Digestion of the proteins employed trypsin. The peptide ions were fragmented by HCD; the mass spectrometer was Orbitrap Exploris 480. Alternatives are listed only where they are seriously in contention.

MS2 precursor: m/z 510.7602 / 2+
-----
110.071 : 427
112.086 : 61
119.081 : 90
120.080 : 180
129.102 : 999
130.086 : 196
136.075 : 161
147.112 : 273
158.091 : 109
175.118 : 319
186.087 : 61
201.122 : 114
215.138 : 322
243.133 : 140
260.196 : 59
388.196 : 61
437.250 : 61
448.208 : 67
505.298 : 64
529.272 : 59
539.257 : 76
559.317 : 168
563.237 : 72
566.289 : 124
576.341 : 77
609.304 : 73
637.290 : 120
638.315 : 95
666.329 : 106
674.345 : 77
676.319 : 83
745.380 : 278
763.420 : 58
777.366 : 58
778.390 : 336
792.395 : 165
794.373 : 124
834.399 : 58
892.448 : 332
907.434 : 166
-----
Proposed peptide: IESDASSALK
Conf.: 99%
Also possible: none close
Mods: none
Monoisotopic mass: 1019.5135 Da
Matched intensity: 41%
Bonds covered: 6 of 9
Measured neutral mass: 1019.506 Da
Peaks accounted for:
mz,ion
129.10,y_1-H2O+
130.09,y_1-NH3+
147.11,y_1+
215.14,a_2+
243.13,b_2+
260.20,y_2+
505.30,y_5+
576.34,y_6+
778.39,y_8+
907.43,y_9+